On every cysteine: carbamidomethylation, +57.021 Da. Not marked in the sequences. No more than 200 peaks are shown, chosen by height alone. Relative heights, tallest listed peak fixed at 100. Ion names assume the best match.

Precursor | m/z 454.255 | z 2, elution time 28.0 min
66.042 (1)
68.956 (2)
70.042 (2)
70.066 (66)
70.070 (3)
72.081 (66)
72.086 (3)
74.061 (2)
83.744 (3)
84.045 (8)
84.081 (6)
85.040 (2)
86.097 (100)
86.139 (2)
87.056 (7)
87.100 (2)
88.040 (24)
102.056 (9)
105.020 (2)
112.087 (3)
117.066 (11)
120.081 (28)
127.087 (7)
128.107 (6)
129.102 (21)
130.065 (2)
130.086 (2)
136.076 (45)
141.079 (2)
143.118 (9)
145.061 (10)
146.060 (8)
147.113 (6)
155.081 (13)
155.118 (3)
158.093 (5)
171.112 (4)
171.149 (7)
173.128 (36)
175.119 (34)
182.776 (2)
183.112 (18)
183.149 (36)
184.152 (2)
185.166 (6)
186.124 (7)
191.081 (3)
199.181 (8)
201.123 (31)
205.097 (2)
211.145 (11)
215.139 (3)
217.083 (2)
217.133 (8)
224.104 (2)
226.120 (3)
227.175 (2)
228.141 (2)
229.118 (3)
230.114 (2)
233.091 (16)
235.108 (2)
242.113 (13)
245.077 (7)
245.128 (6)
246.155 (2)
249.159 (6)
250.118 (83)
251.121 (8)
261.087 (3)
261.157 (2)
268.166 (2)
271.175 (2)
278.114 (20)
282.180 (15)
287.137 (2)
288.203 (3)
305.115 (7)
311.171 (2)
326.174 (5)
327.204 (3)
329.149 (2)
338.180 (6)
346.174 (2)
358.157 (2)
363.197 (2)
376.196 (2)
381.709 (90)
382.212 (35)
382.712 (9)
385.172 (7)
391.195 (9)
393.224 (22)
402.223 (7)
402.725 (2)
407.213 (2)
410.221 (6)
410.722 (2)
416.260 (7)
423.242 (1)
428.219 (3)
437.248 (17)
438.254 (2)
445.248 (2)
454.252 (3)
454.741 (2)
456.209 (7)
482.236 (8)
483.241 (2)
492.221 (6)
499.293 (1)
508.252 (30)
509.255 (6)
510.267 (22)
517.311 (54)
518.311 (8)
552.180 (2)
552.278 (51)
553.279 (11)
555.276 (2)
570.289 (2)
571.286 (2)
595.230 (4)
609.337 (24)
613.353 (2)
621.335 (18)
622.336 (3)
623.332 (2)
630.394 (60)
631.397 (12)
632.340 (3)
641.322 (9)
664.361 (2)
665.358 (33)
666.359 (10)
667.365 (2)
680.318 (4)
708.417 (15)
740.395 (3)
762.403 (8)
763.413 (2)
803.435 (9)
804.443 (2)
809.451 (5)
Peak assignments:
- T immonium, 74.06
- Q-NH3 immonium, 84.05
- L/I immonium, 86.10
- a1, 87.06
- L/I immonium+i, 87.10
- R-NH3 immonium, 112.09
- Y immonium, 136.08
- y1-NH3, 158.09
- y1, 175.12
- a2, 250.12
- a2+i, 251.12
- b2-NH3, 261.09
- y2-NH3, 271.18
- b2, 278.11
- y2, 288.20
- b3, 391.20
- y3, 416.26
- parent-H2O^2, 445.25
- parent^2, 454.25
- y4, 517.31
- y4+i, 518.31
- y5, 630.39
- y5+i, 631.40
Possible identities:
* NYLTQLR - high
Molecular formula: C40H66N12O12 | Theoretical neutral mass: 906.4923 Da | Matched intensity: 30% | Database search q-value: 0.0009 | Protein: Actin-related protein 2/3 complex subunit 3 (PSYICH_LOCUS12778, A0A9P0CZ02) | Residues: 132-138 | Stretches of unproven order: N1-Y2

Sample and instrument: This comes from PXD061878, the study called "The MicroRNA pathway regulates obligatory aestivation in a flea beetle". The specimen is from Psylliodes chrysocephalus. Digestion of the proteins employed trypsin. Instrument: Q Exactive, HCD.